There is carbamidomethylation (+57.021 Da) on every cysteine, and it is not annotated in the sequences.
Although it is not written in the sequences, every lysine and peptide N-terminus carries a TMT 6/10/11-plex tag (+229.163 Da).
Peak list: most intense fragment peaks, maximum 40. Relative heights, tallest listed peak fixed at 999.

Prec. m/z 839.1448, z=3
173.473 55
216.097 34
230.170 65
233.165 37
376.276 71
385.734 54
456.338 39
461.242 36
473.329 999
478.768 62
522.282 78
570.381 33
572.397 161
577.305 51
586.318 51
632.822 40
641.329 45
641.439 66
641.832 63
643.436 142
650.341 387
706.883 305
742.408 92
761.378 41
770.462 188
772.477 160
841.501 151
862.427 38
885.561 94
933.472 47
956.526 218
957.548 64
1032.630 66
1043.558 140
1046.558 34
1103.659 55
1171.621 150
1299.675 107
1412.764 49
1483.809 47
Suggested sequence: LLNAEADSQQLAFLEAVPK
Est. probability: 99%
PTMs: only the fixed ones
Backbone bonds with an ion: 16 of 18
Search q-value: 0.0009
Protein match: Uncharacterized protein (CHLRE_02g084150v5, A0A2K3E0P6)
Neutral mass: 2514.413 Da
Annotation: 473.329 = y2+, 956.526 = b7+, 770.462 = b5+, 572.397 = y3+, 772.477 = y5+, 841.501 = b6+, 1171.621 = b9+, 643.436 = y4+, 1043.558 = b8+, 1299.675 = b10+, 885.561 = y6+, 376.276 = y1+, 1032.630 = y7+, 230.170 = whole tag, 1103.659 = y8+, 1412.764 = b11+, 1483.809 = b12+, 456.338 = b2+, 461.242 = internal AFLE, 216.097 = internal SQ, 570.381 = b3+

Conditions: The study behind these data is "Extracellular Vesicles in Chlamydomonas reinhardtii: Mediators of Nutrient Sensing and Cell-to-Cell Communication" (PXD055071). Organism of origin: Chlamydomonas reinhardtii. Proteolytic enzyme: trypsin. Data were collected with HCD fragmentation on Orbitrap Fusion.